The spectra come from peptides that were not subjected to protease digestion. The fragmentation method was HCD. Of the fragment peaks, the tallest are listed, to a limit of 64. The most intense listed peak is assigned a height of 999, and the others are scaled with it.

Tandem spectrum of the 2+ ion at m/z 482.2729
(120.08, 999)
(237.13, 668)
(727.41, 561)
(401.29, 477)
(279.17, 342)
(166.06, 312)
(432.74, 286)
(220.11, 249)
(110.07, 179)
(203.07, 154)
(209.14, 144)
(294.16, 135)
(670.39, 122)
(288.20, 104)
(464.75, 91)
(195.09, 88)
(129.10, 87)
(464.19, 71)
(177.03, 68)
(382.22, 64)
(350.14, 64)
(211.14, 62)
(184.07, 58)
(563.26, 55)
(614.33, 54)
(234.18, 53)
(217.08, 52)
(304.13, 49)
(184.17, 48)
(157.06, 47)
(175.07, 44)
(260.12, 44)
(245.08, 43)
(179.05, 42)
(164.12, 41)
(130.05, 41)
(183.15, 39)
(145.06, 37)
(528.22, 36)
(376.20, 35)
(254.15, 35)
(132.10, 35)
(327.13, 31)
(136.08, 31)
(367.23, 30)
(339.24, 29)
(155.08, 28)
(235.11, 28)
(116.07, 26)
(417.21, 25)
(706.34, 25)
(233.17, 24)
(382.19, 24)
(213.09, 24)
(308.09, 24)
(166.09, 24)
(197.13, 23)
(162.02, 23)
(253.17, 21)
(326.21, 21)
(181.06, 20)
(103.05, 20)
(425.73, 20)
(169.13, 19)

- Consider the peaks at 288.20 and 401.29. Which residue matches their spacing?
  For a gap of 113.09, the match is leucine or isoleucine (L/I), with residue mass 113.08.

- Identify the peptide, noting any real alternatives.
  1) VHGPGDIRL (99%)

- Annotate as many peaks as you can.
  110.07 imm H
132.10 y(1)
155.08 internal GP
195.09 internal HG
209.14 a(2)
237.13 b(2)
288.20 y(2)
294.16 b(3)
327.13 internal GPGD
401.29 y(3)
432.74 y(8)^2
563.26 b(6)
670.39 y(6)
727.41 y(7)